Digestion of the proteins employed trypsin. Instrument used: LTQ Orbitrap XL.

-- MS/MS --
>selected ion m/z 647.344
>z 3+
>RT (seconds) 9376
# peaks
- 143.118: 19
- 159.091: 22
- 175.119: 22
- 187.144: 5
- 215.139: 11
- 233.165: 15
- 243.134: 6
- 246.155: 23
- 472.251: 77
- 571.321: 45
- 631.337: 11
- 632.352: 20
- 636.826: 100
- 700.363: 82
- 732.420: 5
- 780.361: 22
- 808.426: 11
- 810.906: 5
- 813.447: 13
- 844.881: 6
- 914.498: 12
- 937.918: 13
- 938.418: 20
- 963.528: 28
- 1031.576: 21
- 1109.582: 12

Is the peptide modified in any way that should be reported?
No modifications to list.

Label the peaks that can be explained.
y1 175.12
y2 246.16
y4 472.25
y5 571.32
y6 700.36
y7 813.45
y8 914.50
b2 215.14
b8 808.43
b11-H2O 1109.58
a2 187.14
internal LE 243.13

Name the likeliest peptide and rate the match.
LTLHAANSFATLEVPEAR - 99%